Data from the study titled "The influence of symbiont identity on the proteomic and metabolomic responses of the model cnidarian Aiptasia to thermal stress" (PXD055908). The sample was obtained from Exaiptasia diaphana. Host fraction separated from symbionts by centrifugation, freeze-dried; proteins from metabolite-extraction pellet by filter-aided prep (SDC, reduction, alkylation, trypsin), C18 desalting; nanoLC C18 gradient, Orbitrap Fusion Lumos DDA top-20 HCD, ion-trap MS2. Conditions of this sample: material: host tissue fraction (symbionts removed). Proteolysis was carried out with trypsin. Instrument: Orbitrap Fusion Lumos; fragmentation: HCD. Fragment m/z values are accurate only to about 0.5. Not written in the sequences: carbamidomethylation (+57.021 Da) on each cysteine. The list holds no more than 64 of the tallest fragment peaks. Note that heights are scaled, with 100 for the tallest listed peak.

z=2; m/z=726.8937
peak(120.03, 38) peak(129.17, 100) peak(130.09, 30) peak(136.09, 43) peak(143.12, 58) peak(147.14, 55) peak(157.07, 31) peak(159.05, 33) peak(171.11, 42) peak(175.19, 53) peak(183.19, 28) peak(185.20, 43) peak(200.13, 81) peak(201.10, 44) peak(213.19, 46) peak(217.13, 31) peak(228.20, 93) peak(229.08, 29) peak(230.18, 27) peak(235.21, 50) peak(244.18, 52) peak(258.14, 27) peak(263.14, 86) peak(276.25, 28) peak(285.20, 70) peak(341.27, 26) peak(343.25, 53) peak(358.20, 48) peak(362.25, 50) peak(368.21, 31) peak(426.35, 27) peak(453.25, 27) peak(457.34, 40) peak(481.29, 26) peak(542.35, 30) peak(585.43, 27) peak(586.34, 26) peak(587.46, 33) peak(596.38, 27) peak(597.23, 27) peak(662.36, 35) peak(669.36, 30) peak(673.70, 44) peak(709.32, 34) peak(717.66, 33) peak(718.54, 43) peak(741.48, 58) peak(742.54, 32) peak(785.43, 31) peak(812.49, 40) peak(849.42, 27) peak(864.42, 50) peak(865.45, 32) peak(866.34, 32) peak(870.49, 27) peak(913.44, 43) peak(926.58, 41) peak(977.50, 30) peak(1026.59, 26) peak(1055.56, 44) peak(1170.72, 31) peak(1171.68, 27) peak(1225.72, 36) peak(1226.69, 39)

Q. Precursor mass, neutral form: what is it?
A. The expression (m/z − 1.00728) × 2 evaluates to 1451.773 Da.

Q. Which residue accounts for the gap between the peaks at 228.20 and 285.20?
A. Taking the difference yields 57.00, in agreement with glycine (G), residue mass 57.02.

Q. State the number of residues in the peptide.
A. A total of 14 residues.

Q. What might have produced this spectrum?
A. NLGLENAGVQVNPK, very strong

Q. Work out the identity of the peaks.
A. {"129.17": "y_1-H2O", "147.14": "y_1", "200.13": "a_2", "228.20": "b_2", "244.18": "y_2", "285.20": "b_3", "341.27": "y_3-NH3", "358.20": "y_3", "457.34": "y_4", "585.43": "y_5", "717.66": "precursor-H2O(2+)", "741.48": "y_7", "742.54": "y_7 M+1", "812.49": "y_8", "926.58": "y_9", "1055.56": "y_10", "1225.72": "y_12"}

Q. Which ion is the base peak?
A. m/z 129.17 is labelled y_1-H2O, which refers to the last residue (K), charge 1+ after loss of water.